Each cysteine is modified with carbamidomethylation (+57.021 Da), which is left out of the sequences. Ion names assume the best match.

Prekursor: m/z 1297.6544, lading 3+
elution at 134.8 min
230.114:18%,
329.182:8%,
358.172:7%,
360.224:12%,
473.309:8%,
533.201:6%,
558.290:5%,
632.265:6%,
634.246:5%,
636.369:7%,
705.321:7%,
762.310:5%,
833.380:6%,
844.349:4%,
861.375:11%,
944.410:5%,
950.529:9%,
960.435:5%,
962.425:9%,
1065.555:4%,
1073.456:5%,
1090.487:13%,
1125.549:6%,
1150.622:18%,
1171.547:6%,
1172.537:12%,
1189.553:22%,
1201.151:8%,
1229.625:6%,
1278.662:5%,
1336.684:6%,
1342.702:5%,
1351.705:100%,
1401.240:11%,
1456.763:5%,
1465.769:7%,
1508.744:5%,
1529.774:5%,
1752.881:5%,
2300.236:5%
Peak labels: 360.224: y3 +NVK, 473.309: y4 +I, 636.369: y5 +Y, 950.529: y8 +SNL, 1065.555: y9 +D, 1336.684: y11 +RD, 1508.744: y13 +GD, 2300.236: y21, 1150.622: y21++, 1201.151: y22++ +T, 1351.705: y25++ +PGF, 1401.240: y26++ +V, 1529.774: y28++ +EQ, 230.114: b2 +TQ, 329.182: b3 +V, 558.290: b5 +TQ, 705.321: b6 +M[Oxidation], 833.380: b7 +Q, 962.425: b8 +E, 1090.487: b9 +Q, 1189.553: b10 +V, 1342.702: y25-H2O++, 1456.763: y27-NH3++, 944.410: b8-H2O, 1073.456: b9-NH3, 1125.549: b10-CH4SO, 1171.547: b10-H2O, 1172.537: b10-NH3, 533.201: internal-QM[Oxidation]QE
Putative peptide: TQVTQM[Oxidation]QEQVPGFTPGLAILQVGDRDDSNLYINVK
Reliability: near certain, 99%
Modifications: oxidation on M6; Monoisotopic mass: 3889.9520 Da; Precursor error: -2.7 ppm; Share of listed intensity explained: 84%; Bond coverage: 17 of 34; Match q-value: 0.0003; Protein match: C-1-tetrahydrofolate synthase, cytoplasmic (Mthfd1, P27653); Protein positions: 22-56; Order not shown by the fragments: T1-Q2, T4-Q5, P11-F13, P15-V22, G23-D24, R25-D26, S28-L30, N33-K35

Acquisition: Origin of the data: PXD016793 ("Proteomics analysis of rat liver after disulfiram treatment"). Organism(s): Rattus norvegicus. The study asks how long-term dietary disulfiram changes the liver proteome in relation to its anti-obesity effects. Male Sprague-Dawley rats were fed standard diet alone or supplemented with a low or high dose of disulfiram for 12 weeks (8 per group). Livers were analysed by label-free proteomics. Experimental condition: strain: Sprague-Dawley; material: liver; treatment: none (standard diet alone); dose: 0 mg/kg body weight; medium: standard diet; time: 12 weeks. Peptides were generated by digestion with trypsin. Precursors were fragmented using HCD; instrument: Q Exactive.